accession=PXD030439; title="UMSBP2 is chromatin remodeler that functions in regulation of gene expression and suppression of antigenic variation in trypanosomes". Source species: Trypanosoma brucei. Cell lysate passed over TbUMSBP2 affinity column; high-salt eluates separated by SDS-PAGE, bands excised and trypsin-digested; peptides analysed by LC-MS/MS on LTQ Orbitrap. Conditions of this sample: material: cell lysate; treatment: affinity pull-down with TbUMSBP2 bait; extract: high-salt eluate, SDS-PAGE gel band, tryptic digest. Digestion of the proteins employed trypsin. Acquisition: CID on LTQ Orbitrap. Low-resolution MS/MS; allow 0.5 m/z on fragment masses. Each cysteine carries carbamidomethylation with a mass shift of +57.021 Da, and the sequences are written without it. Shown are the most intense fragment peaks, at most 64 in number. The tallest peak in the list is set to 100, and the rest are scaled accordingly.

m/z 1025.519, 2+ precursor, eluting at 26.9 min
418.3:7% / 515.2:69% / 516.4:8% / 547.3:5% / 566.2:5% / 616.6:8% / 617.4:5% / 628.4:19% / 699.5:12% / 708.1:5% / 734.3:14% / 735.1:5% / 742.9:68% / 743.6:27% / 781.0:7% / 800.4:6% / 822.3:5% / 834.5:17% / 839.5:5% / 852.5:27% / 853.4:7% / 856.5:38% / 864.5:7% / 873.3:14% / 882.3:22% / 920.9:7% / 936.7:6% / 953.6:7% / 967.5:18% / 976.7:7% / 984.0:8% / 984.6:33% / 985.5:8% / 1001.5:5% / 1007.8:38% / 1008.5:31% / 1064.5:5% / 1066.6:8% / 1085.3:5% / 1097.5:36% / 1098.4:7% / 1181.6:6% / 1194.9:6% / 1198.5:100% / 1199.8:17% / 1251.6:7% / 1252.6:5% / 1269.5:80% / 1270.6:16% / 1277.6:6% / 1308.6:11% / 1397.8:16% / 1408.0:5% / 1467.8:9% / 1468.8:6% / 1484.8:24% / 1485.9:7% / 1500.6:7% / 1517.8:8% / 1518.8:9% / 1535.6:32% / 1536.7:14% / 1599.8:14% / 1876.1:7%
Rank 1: SSIYDSKATLQNNLPNER
Confidence: 99%
Modified residues: none | Chemical formula: C86H140N26O32 | Bonds covered: 13 of 17 | Species: Trypanosoma brucei | Measured neutral mass: 2049.023 Da | Residues the ladder does not order: S1-I3, N16-R18
Peak labels: y10 1198.5; y11 1269.5; y4 515.2; y13 2+ 742.9; y7 856.5; y9 1097.5; y8 984.6; b14 1535.6; b8 852.5; y13 1484.8; y15 2+ 882.3; y5 628.4; y8-NH3 967.5; b8-H2O 834.5; y12 1397.8; y11 M+1 1270.6; b14 M+1 1536.7; y14 1599.8; y12 2+ 699.5; b12 1308.6; y13-NH3 1467.8; b14-NH3 1518.8; b10 1066.6; y8 M+1 985.5; b14-H2O 1517.8; y4 M+1 516.4; y11-H2O 1251.6; y9 M+1 1098.4; y3 418.3; b9 953.6; y13 M+1 1485.9; b8 M+1 853.4; y10-NH3 1181.6; y13-NH3 M+1 1468.8; y14 2+ 800.4; y7-NH3 839.5; b5 566.2